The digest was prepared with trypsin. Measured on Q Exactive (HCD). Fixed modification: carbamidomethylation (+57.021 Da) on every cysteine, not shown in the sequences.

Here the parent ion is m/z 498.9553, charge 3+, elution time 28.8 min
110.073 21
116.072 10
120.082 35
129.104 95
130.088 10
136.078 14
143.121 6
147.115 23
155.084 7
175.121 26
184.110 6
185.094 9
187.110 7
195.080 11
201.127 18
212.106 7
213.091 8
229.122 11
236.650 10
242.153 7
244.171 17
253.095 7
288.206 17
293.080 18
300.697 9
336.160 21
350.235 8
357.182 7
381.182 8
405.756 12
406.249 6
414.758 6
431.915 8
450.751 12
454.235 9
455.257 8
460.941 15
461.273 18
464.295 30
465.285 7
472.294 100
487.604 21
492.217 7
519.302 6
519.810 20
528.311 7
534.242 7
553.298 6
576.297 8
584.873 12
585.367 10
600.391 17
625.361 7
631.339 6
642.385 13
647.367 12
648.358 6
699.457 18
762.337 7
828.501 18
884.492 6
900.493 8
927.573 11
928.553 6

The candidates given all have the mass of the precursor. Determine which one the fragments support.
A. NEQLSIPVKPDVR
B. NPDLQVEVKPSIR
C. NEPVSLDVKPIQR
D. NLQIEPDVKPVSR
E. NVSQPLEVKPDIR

It is B, NPDLQVEVKPSIR.

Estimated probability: 0.99
Matched peaks: [(175.121, "y1"), (288.206, "y2"), (472.294, "y4"), (236.650, "y4(2+)"), (600.391, "y5"), (300.697, "y5(2+)"), (699.457, "y6"), (350.235, "y6(2+)"), (828.501, "y7"), (414.758, "y7(2+)"), (927.573, "y8"), (464.295, "y8(2+)"), (528.311, "y9(2+)"), (584.873, "y10(2+)"), (642.385, "y11(2+)"), (460.941, "y12(3+)"), (212.106, "b2"), (405.756, "y7-18(2+)"), (406.249, "y7-17(2+)"), (519.810, "y9-17(2+)"), (195.080, "b2-17"), (184.110, "a2"), (357.182, "DLQ internal"), (454.235, "PDLQ internal"), (461.273, "y12(3+) 13C")]